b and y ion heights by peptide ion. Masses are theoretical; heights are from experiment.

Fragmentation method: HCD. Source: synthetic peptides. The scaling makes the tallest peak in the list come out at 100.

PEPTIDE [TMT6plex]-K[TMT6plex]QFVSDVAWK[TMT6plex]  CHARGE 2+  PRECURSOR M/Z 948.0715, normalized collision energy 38
376.276 100 y1
562.355 45 y2
582.345 22 b6(2+)
587.428 50 b1
633.392 38 y3
667.398 15 b8(2+)
715.487 22 b2
732.461 35 y4
760.437 10 b9(2+)
862.555 20 b3
934.520 30 y6
961.624 20 b4
1033.588 15 y7
1163.682 50 b6
1262.751 22 b7
1308.715 12 y9
1333.788 18 b8

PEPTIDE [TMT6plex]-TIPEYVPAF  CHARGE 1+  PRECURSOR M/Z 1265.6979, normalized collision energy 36
237.123 2 y2
331.218 100 b1
334.176 8 y3
444.302 93 b2
541.355 2 b3
670.397 71 b4
833.461 39 b5
932.529 6 b6

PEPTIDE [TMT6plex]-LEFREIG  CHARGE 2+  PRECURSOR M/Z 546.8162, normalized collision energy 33
189.123 21 y2
343.254 43 b1
388.237 76 b4(2+)
452.758 89 b5(2+)
472.297 100 b2
474.267 5 y4
509.300 46 b6(2+)
619.365 29 b3
621.336 88 y5
750.378 34 y6

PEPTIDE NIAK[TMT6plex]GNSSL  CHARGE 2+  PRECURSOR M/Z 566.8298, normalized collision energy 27
132.102 6 y1
219.134 16 y2
228.134 62 b2
299.171 15 b3
306.166 8 y3
414.250 10 b6(2+)
453.266 31 y7(2+)
457.766 35 b7(2+)
477.230 14 y5
501.283 26 b8(2+)
509.808 15 y8(2+)
656.429 42 b4
713.451 15 b5
827.494 18 b6
834.488 34 y6
905.525 100 y7
914.526 8 b7

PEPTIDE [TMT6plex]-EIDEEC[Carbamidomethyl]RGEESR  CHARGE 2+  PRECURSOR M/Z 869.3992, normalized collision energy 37
175.119 45 y1
262.151 73 y2
359.213 47 b1
391.194 20 y3
472.297 22 b2
576.241 53 y9(2+)
577.258 30 y5
587.324 100 b3
690.296 13 y11(2+)
716.366 35 b4
738.827 24 b10(2+)
782.343 15 b11(2+)
845.409 26 b5
1022.432 9 y8
1151.475 27 y9
1347.605 16 b9
1476.647 10 b10

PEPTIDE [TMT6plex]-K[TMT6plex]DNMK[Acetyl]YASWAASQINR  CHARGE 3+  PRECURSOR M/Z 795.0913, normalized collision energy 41
175.119 43 y1
289.162 13 y2
294.218 5 b1(2+)
351.731 100 b2(2+)
402.246 9 y3
408.753 58 b3(2+)
474.273 24 b4(2+)
530.305 6 y4
559.326 83 b5(2+)
587.428 10 b1
617.337 14 y5
640.857 30 b6(2+)
676.376 17 b7(2+)
688.374 21 y6
702.455 14 b2
719.892 13 b8(2+)
759.411 29 y7
812.932 1 b9(2+)
816.498 12 b3
848.450 2 b10(2+)
945.490 12 y8
947.538 10 b4
1032.522 16 y9
1103.559 15 y10
1117.644 6 b5
1266.623 9 y11
1280.707 2 b6
1436.728 2 y12

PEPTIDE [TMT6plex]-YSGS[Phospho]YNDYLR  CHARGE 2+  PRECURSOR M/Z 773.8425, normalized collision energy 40
175.119 100 y1
288.203 12 y2
393.234 36 b1
451.266 96 y3
480.266 16 b2
537.287 17 b3
566.293 5 y4
680.336 3 y5
843.400 10 y6
981.392 5 b6

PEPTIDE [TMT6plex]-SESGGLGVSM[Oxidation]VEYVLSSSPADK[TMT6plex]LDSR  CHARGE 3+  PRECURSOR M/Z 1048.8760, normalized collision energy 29
175.119 4 y1
262.151 100 y2
424.264 58 y5(2+)
446.245 12 b2
533.277 8 b3
565.822 12 y8(2+)
590.298 8 b4
609.338 12 y9(2+)
647.320 8 b5
652.854 8 y10(2+)
696.370 12 y11(2+)
752.912 12 y12(2+)
760.404 27 b6
802.446 8 y13(2+)
817.425 23 b7
847.520 15 y5
883.978 12 y14(2+)
916.494 54 b8
948.499 4 y15(2+)
1003.526 15 b9
1115.067 4 y18(2+)
1130.637 35 y8
1150.561 15 b10
1217.669 19 y9
1249.630 8 b11
1304.701 23 y10
1378.672 15 b12
1391.733 46 y11
1442.239 31 b24(2+)
1485.755 4 b25(2+)
1504.817 35 y12
1541.735 4 b13
1603.885 12 y13
1640.804 4 b14
1766.949 8 y14